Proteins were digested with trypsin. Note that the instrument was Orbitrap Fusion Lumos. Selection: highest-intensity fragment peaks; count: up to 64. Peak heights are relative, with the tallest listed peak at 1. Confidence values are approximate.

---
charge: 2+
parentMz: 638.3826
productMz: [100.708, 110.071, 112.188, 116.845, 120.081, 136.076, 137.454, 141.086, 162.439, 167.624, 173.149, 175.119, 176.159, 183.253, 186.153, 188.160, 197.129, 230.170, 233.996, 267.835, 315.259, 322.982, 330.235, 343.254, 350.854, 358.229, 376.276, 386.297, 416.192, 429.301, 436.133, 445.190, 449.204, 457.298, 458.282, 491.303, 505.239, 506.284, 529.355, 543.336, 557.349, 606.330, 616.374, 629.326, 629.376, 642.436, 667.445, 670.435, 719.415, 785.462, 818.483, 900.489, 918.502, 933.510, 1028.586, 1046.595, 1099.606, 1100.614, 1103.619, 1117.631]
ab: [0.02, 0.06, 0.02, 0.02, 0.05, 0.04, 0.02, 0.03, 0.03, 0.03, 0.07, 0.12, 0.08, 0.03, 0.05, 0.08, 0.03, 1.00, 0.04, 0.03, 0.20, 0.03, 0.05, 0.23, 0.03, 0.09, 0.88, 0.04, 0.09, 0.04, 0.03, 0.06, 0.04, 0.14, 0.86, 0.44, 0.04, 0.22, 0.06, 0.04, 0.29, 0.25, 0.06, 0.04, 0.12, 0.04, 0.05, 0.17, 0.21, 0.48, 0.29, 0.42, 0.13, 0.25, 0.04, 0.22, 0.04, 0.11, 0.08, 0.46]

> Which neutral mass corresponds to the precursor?
Multiplying (m/z − 1.00728) by 2 gives a neutral mass of 1274.751 Da.

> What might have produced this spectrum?
[TMT6plex]-LDVLDDK[TMT6plex], 99%

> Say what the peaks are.
mz,ion
230.17,whole tag
315.26,a1+
343.25,b1+
376.28,y1+
458.28,b2+
491.30,y2+
529.36,a3+
557.35,b3+
606.33,y3+
629.38,parent-H2O++
642.44,a4+
670.44,b4+
719.42,y4+
785.46,b5+
818.48,y5+
900.49,b6+
933.51,y6+

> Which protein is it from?
Cation-independent mannose-6-phosphate receptor (IGF2R, B1H0W0), residues 2069 to 2075.

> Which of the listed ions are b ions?
b1, b2, b3, b4, b5 and b6.